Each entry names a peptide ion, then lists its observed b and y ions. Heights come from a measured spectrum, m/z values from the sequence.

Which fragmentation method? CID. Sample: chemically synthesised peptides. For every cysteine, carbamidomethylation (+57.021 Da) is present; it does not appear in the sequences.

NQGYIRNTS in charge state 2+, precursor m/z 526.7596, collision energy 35
```text
• 207.098; 2 y(2)
• 243.109; 39 b(2)
• 300.130; 9 b(3)
• 321.140; 1 y(3)
• 405.709; 2 y(7) 2+
• 423.714; 2 b(7) 2+
• 463.194; 19 b(4)
• 469.738; 10 y(8) 2+
• 474.238; 62 b(8) 2+
• 477.242; 28 y(4)
• 576.278; 7 b(5)
• 590.326; 37 y(5)
• 732.379; 7 b(6)
• 753.389; 13 y(6)
• 810.410; 100 y(7)
• 846.422; 4 b(7)
```

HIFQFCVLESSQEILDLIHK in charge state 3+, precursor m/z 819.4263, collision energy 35
```text
• 251.150; 6 b(2)
• 263.642; 4 b(4) 2+
• 284.172; 10 y(2)
• 313.187; 1 y(5) 2+
• 337.176; 1 b(5) 2+
• 369.729; 3 y(6) 2+
• 397.256; 9 y(3)
• 398.219; 5 b(3)
• 417.192; 6 b(6) 2+
• 426.271; 4 y(7) 2+
• 466.726; 9 b(7) 2+
• 490.792; 2 y(8) 2+
• 510.340; 18 y(4)
• 523.268; 16 b(8) 2+
• 526.277; 11 b(4)
• 554.822; 3 y(9) 2+
• 587.789; 6 b(9) 2+
• 598.338; 7 y(10) 2+
• 625.367; 24 y(5)
• 631.305; 14 b(10) 2+
• 641.854; 9 y(11) 2+
• 673.346; 21 b(5)
• 674.821; 16 b(11) 2+
• 706.375; 28 y(12) 2+
• 738.451; 35 y(6)
• 762.917; 19 y(13) 2+
• 803.372; 24 b(13) 2+
• 812.451; 2 y(14) 2+
• 833.376; 13 b(6)
• 851.535; 19 y(7)
• 859.914; 11 b(14) 2+
• 892.467; 6 y(15) 2+
• 916.456; 10 b(15) 2+
• 932.445; 36 b(7)
• 966.001; 9 y(16) 2+
• 973.969; 12 b(16) 2+
• 980.578; 20 y(8)
• 1030.030; 32 y(17) 2+
• 1030.511; 46 b(17) 2+
• 1045.529; 27 b(8)
• 1087.054; 57 b(18) 2+
• 1103.564; 100 y(18) 2+
• 1108.636; 21 y(9)
• 1155.583; 19 b(19) 2+
• 1160.106; 16 y(19) 2+
• 1174.571; 19 b(9)
• 1195.668; 11 y(10)
• 1261.603; 8 b(10)
• 1282.700; 14 y(11)
• 1348.635; 3 b(11)
• 1411.743; 9 y(12)
• 1524.827; 3 y(13)
```

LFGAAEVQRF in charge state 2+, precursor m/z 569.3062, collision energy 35
```text
• 166.086; 2 y(1)
• 261.160; 25 b(2)
• 318.181; 18 b(3)
• 322.187; 20 y(2)
• 375.201; 1 y(6) 2+
• 389.218; 16 b(4)
• 410.719; 2 y(7) 2+
• 439.230; 6 y(8) 2+
• 450.246; 33 y(3)
• 460.255; 15 b(5)
• 486.767; 65 b(9) 2+
• 512.764; 26 y(9) 2+
• 549.314; 38 y(4)
• 589.298; 11 b(6)
• 678.357; 46 y(5)
• 688.366; 19 b(7)
• 749.394; 60 y(6)
• 816.425; 9 b(8)
• 820.431; 10 y(7)
• 877.453; 100 y(8)
• 972.526; 5 b(9)
• 1024.521; 3 y(9)
```

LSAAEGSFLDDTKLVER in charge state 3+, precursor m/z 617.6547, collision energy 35
```text
• 201.123; 4 b(2)
• 272.160; 2 b(3)
• 343.198; 3 b(4)
• 373.232; 2 y(6) 2+
• 430.745; 2 y(7) 2+
• 472.240; 4 b(5)
• 488.259; 2 y(8) 2+
• 516.314; 2 y(4)
• 544.801; 2 y(9) 2+
• 661.851; 4 y(11) 2+
• 690.362; 29 y(12) 2+
• 745.457; 4 y(6)
• 754.883; 46 y(13) 2+
• 790.402; 42 y(14) 2+
• 825.920; 100 y(15) 2+
• 860.484; 5 y(7)
• 869.436; 38 y(16) 2+
```

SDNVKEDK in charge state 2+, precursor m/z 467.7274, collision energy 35
```text
• 147.113; 10 y(1)
• 203.066; 13 b(2)
• 262.140; 100 y(2)
• 272.640; 3 b(5) 2+
• 317.109; 25 b(3)
• 337.161; 5 b(6) 2+
• 366.698; 84 y(6) 2+
• 391.182; 20 y(3)
• 416.178; 30 b(4)
• 424.211; 49 y(7) 2+
• 519.277; 33 y(4)
• 544.273; 10 b(5)
• 618.346; 13 y(5)
• 673.315; 66 b(6)
• 732.389; 13 y(6)
• 788.342; 30 b(7)
• 847.416; 2 y(7)
```

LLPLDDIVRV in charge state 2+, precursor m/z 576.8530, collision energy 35
```text
• 227.175; 4 b(2)
• 463.769; 100 y(8) 2+
• 518.313; 7 b(9) 2+
• 716.394; 2 y(6)
• 926.531; 15 y(8)
```

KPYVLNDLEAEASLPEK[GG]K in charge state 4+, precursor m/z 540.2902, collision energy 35
```text
• 226.155; 2 b(2)
• 243.482; 1 y(5) 3+
• 272.492; 2 y(6) 3+
• 301.189; 3 b(5) 2+
• 308.177; 25 y(4) 2+
• 358.211; 5 b(6) 2+
• 362.865; 3 y(9) 3+
• 364.719; 3 y(5) 2+
• 389.251; 5 y(2)
• 405.879; 2 y(10) 3+
• 408.235; 3 y(6) 2+
• 415.724; 13 b(7) 2+
• 443.753; 13 y(7) 2+
• 472.266; 24 b(8) 2+
• 481.916; 4 y(12) 3+
• 488.287; 14 b(4)
• 508.275; 7 y(8) 2+
• 518.293; 5 y(3)
• 519.930; 18 y(13) 3+
• 557.625; 7 y(14) 3+
• 572.306; 5 b(10) 2+
• 601.371; 10 b(5)
• 608.314; 100 y(10) 2+
• 615.346; 36 y(4)
• 636.827; 3 b(11) 2+
• 645.002; 3 y(16) 3+
• 664.856; 24 y(11) 2+
• 671.349; 3 b(17) 3+
• 672.346; 4 b(12) 2+
• 677.353; 2 y(17) 3+
• 715.414; 8 b(6)
• 722.370; 19 y(12) 2+
• 728.430; 4 y(5)
• 772.404; 3 b(14) 2+
• 779.391; 18 y(13) 2+
• 815.462; 6 y(6)
• 830.441; 18 b(7)
• 835.933; 1 y(14) 2+
• 886.499; 2 y(7)
• 943.525; 3 b(8)
```

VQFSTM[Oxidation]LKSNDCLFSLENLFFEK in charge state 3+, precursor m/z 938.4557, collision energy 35
```text
• 276.155; 3 y(2)
• 342.192; 2 y(5) 2+
• 375.203; 4 b(3)
• 423.224; 20 y(3)
• 462.235; 4 b(4)
• 476.252; 2 b(8) 2+
• 520.277; 3 y(8) 2+
• 563.282; 4 b(5)
• 570.292; 31 y(4)
• 576.790; 5 b(10) 2+
• 634.303; 4 b(11) 2+
• 637.327; 5 y(10) 2+
• 683.376; 14 y(5)
• 693.869; 7 y(11) 2+
• 710.318; 8 b(6)
• 714.318; 5 b(12) 2+
• 770.860; 18 b(13) 2+
• 773.884; 7 y(12) 2+
• 797.419; 30 y(6)
• 823.402; 13 b(7)
• 831.398; 8 y(13) 2+
• 844.395; 34 b(14) 2+
• 887.911; 20 b(15) 2+
• 888.419; 24 y(14) 2+
• 926.462; 69 y(7)
• 944.453; 4 b(16) 2+
• 951.497; 7 b(8)
• 995.983; 12 y(16) 2+
• 1008.974; 17 b(17) 2+
• 1038.529; 10 b(9)
• 1039.546; 33 y(8)
• 1052.525; 10 y(17) 2+
• 1065.995; 19 b(18) 2+
• 1122.537; 52 b(19) 2+
• 1126.578; 82 y(9)
• 1152.572; 9 b(10)
• 1176.566; 13 y(19) 2+
• 1196.072; 12 b(20) 2+
• 1220.082; 12 y(20) 2+
• 1267.599; 6 b(11)
• 1269.606; 14 b(21) 2+
• 1273.646; 42 y(10)
• 1293.616; 100 y(21) 2+
• 1334.127; 10 b(22) 2+
• 1357.646; 2 y(22) 2+
• 1386.730; 8 y(11)
• 1427.629; 4 b(12)
• 1540.713; 4 b(13)
• 1546.761; 2 y(12)
• 1687.782; 3 b(14)
```

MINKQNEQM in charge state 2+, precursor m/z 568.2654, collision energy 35
```text
• 244.138; 2 b(4) 2+
• 245.132; 22 b(2)
• 278.117; 11 y(2)
• 359.175; 9 b(3)
• 389.182; 4 y(6) 2+
• 407.159; 4 y(3)
• 429.711; 14 b(7) 2+
• 446.203; 3 y(7) 2+
• 487.270; 7 b(4)
• 493.740; 100 b(8) 2+
• 502.745; 13 y(8) 2+
• 521.202; 9 y(4)
• 615.328; 12 b(5)
• 649.261; 6 y(5)
• 729.371; 12 b(6)
• 777.356; 10 y(6)
• 858.414; 35 b(7)
• 891.399; 59 y(7)
• 986.472; 11 b(8)
• 1004.483; 3 y(8)
```

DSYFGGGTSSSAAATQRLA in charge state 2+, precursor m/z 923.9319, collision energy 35
```text
• 359.240; 9 y(3)
• 366.130; 4 b(3)
• 487.299; 19 y(4)
• 488.265; 7 y(10) 2+
• 513.198; 7 b(4)
• 531.781; 1 y(11) 2+
• 570.219; 6 b(5)
• 582.304; 2 y(12) 2+
• 588.346; 58 y(5)
• 610.815; 1 y(13) 2+
• 627.241; 5 b(6)
• 639.326; 2 y(14) 2+
• 659.383; 51 y(6)
• 667.837; 9 y(15) 2+
• 684.262; 5 b(7)
• 730.421; 41 y(7)
• 741.371; 46 y(16) 2+
• 785.310; 11 b(8)
• 801.458; 22 y(8)
• 822.902; 33 y(17) 2+
• 866.418; 53 y(18) 2+
• 872.342; 12 b(9)
• 879.408; 100 b(18) 2+
• 888.490; 44 y(9)
• 959.374; 5 b(10)
• 975.522; 21 y(10)
• 1046.406; 3 b(11)
• 1062.554; 27 y(11)
• 1117.443; 7 b(12)
• 1163.601; 10 y(12)
• 1188.480; 14 b(13)
• 1220.623; 10 y(13)
• 1259.517; 21 b(14)
• 1277.644; 14 y(14)
• 1334.666; 28 y(15)
• 1360.565; 6 b(15)
• 1481.734; 3 y(16)
• 1488.624; 7 b(16)
```